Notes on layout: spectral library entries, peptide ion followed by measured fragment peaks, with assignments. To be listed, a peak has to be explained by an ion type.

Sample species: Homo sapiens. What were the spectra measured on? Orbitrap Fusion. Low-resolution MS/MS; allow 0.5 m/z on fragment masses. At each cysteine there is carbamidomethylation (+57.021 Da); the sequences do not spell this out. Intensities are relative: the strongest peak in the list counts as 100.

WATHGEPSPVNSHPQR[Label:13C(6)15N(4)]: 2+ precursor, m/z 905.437
185.08 10% "y1"
410.21 30% "y3"
468.19 9% "a4"
496.19 14% "b4"
547.30 7% "y4"
553.24 7% "b5"
654.27 7% "a6"
664.25 8% "b6-H2O"
682.30 25% "b6"
683.28 9% "b6 13C"
717.48 7% "y13-H2O²⁺"
726.56 36% "y13²⁺"
748.44 7% "y6"
777.03 21% "y14²⁺"
812.63 8% "y15²⁺"
896.51 10% "p-H2O²⁺"
897.40 25% "p-NH3²⁺"
944.46 14% "y8"
945.45 8% "y8 13C"
1128.53 100% "y10"
1129.54 60% "y10 13C"
1257.56 12% "y11"
1314.57 40% "y12"
1315.55 37% "y12 13C"
1400.56 7% "b13"
ID confidence: very high, 99%

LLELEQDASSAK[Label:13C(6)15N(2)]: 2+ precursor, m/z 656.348
137.03 37% "y1-H2O"
155.01 18% "y1"
199.18 100% "a2"
226.10 12% "y2"
227.09 57% "b2"
313.15 15% "y3"
356.15 23% "b3"
400.19 17% "y4"
471.25 22% "y5"
586.26 15% "y6"
697.26 14% "y7-NH3"
714.32 21% "y7"
715.38 11% "y7 13C"
825.35 15% "y8-H2O"
843.39 37% "y8"
844.36 17% "y8 13C"
956.43 34% "y9"
957.43 20% "y9 13C"
1067.48 15% "y10-H2O"
1085.48 51% "y10"
ID confidence: very high, 99%

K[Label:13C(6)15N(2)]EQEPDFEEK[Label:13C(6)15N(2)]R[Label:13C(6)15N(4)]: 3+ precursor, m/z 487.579
167.12 25% "y1-H2O"
185.15 100% "y1"
248.12 34% "b2-H2O"
321.27 69% "y2"
363.84 34% "y5²⁺"
432.30 24% "y3-H2O"
450.26 77% "y3"
505.23 32% "b4-H2O"
523.31 40% "b4"
561.34 27% "y4-H2O"
579.33 68% "y4"
726.35 60% "y5"
727.31 25% "y5 13C"
735.37 37% "b6"
841.44 27% "y6"
938.41 50% "y7"
ID confidence: very high, 99%